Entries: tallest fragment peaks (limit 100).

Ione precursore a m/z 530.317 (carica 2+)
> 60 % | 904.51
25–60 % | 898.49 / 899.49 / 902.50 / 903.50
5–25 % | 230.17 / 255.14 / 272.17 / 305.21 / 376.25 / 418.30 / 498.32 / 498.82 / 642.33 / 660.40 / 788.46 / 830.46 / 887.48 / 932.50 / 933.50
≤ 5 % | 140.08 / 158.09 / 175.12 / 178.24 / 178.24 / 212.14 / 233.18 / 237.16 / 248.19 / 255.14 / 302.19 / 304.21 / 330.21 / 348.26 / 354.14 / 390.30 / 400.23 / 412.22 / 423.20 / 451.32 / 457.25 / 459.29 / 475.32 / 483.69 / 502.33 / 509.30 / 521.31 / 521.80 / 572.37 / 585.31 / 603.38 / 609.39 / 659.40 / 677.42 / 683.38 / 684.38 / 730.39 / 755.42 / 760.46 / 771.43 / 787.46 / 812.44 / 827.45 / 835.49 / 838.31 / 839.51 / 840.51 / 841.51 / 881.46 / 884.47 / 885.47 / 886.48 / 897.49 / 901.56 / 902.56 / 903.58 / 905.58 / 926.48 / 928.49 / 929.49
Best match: (tmtpro)-LGQGQPR 0.99
Mods: a TMTpro tag on the N-terminus; Calculated mass: 1058.6157 Da; Explained intensity: 20%; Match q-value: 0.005; Source protein: NAD kinase 2, mitochondrial (NADK2, Q4G0N4); Residues: 47-53; Protein's organism: Homo sapiens; Measured neutral mass: 1058.619 Da
Peak labels: {"175.12": "y1 +R", "272.17": "y2 +P", "400.23": "y3 +Q", "457.25": "y4 +G", "585.31": "y5 +Q", "642.33": "y6 +G", "418.30": "b1 +(tmtpro)-L", "475.32": "b2 +G", "603.38": "b3 +Q", "660.40": "b4 +G", "788.46": "b5 +Q", "158.09": "y1-NH3", "255.14": "y2-NH3", "771.43": "b5-NH3", "390.30": "a1", "760.46": "a5", "521.31": "precursor-H2O++", "521.80": "precursor-NH3++", "305.21": "cleaved tag"}

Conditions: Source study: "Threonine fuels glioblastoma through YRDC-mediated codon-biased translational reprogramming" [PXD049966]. Sample species: Homo sapiens. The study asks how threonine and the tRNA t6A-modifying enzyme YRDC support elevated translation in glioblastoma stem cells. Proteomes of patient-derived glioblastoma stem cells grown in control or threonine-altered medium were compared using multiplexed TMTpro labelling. Experimental condition: strain: GSC456; material: glioblastoma stem cells; health: glioblastoma; fraction: 04. Protease for the digest: trypsin. Instrument used: Orbitrap Fusion Lumos. Fragmentation used: HCD.